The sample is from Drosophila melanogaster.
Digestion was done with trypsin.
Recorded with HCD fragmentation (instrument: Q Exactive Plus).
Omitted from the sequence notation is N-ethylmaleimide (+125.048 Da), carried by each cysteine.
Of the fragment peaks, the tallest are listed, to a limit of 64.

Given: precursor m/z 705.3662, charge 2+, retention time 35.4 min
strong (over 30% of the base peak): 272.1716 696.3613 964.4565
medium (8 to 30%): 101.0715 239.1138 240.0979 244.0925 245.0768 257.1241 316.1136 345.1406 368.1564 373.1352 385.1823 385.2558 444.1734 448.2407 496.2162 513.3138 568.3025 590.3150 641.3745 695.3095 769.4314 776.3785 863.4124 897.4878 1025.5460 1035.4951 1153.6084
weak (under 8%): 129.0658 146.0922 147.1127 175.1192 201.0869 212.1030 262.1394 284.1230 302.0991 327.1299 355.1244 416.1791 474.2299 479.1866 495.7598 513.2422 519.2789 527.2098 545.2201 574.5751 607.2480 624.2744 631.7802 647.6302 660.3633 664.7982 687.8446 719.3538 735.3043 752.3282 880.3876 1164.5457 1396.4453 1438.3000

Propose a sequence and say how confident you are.
QQQQQQQQLPR (almost certain)

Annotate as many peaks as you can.
  101.0715 a1
  175.1192 y1
  239.1138 b2-H2O
  240.0979 b2-NH3
  257.1241 b2
  272.1716 y2
  368.1564 b3-NH3
  385.1823 b3
  385.2558 y3
  496.2162 b4-NH3
  513.2422 b4
  513.3138 y4
  624.2744 b5-NH3
  641.3745 y5
  696.3613 parent-H2O++
  752.3282 b6-NH3
  769.4314 y6
  880.3876 b7-NH3
  897.4878 y7
  1025.5460 y8
  1153.6084 y9
Likely also present: AGDEATSGEAASVDK (2+), giving b2 129.0658, y1 147.1127, b3 244.0925, y2 262.1394, b4 373.1352, b5 444.1734, y4 448.2407, y5 519.2789, b6 545.2201, y6 590.3150, y7 719.3538, y8 776.3785, y9 863.4124, y10 964.4565, y11 1035.4951